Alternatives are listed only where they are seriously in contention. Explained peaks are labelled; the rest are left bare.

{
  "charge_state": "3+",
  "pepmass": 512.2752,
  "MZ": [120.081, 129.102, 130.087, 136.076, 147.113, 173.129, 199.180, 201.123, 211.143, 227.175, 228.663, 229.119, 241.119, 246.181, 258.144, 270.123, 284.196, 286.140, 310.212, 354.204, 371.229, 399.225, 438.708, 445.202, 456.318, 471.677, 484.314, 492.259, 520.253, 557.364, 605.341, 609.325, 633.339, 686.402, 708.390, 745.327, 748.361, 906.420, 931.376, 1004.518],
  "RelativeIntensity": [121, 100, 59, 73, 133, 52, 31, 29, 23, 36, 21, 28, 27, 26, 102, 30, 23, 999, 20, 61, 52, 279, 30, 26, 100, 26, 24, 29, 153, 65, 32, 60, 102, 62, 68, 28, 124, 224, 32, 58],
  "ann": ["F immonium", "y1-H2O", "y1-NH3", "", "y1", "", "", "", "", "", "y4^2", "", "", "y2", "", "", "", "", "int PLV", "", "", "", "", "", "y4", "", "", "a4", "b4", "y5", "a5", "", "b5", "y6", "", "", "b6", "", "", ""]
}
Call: DRFTLDTETPLVK
Confidence: 99%
Mods: none; Molecular formula: C68H111N17O23; Calculated mass: 1533.8039 Da; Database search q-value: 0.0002; Source protein: Ig-like domain-containing protein (SAMN05444388_109157, A0A1M5S839); Species: Flavobacterium johnsoniae; Measured neutral mass: 1533.804 Da; Residues whose order the peaks leave open: D1-T4, P10-L11

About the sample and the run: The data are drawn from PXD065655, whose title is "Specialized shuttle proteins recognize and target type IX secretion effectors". Sample organism: Flavobacterium johnsoniae. Sample details: strain: CJ1827 (streptomycin-resistant derivative of ATCC 17061); material: cell lysate; medium: Casitone Yeast Extract (CYE); extract: anti-GFP co-immunoprecipitation after DSSO cross-linking. Proteins were subjected to digestion with trypsin. Source instrument: Q Exactive Plus. These are deconvoluted peaks, so an ion of higher charge, the precursor included, can appear at its 1+ m/z.